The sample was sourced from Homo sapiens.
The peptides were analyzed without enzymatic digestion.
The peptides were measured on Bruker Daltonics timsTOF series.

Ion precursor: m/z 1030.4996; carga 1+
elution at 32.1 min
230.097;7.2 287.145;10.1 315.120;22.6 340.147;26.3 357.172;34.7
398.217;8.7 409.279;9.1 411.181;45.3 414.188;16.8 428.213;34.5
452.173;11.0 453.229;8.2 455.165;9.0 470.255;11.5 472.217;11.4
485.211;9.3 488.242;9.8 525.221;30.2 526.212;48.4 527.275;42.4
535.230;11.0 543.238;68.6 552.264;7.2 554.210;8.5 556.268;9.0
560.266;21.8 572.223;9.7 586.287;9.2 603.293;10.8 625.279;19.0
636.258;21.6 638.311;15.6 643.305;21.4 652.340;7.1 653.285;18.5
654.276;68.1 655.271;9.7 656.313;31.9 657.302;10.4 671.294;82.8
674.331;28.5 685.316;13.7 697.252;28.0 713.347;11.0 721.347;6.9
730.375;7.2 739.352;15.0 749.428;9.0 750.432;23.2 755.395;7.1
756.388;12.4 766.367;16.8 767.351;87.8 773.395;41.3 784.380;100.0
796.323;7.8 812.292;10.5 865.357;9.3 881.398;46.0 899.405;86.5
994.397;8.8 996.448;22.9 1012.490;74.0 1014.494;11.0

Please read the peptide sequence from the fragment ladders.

Precursor m/z = 1030.4996, charge = 1+, neutral mass = 1029.492 Da.

With water plus a proton (19.018) as the starting point, the y ladder from the C-terminus reads:
y? 603.293: +584.275 = an unresolved gap
y? 674.331: +71.038 = A
y? 773.395: +99.064 = V
From the last y ion to the intact peptide (MH+): 257.10 = tentatively A + W, or E + Q, order unknown

b ladder, read from the N-terminal end, beginning with a proton (1.007):
b? 357.172: +356.165 = an unresolved gap
b? 428.213: +71.041 = A
b? 543.238: +115.025 = D
b? 671.294: +128.056 = Q
b? 784.380: +113.086 = L/I
b? 899.405: +115.025 = D
End of the b ladder to MH+ - H2O: 113.08 = L/I

These singly charged ions give only part of the sequence: {257.10}VADQLDL. Each L may be isoleucine.

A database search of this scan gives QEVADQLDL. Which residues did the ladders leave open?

The gap of 257.10 is QE, calculated 257.101.
Whole peptide: calculated 1029.498 Da, measured 1029.492.

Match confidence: high, 99%
Assigned peaks: b3 357.172 | b4-NH3 411.181 | b4 428.213 | y4-H2O 470.255 | b5-H2O 525.221 | b5-NH3 526.212 | b5 543.238 | y5 603.293 | a6 643.305 | b6-H2O 653.285 | b6-NH3 654.276 | b6-NH3 13C 655.271 | y6-H2O 656.313 | y6-NH3 657.302 | b6 671.294 | y6 674.331 | y7-H2O 755.395 | a7 756.388 | b7-H2O 766.367 | b7-NH3 767.351 | y7 773.395 | b7 784.380 | b8-H2O 881.398 | b8 899.405 | parent-H2O 1012.490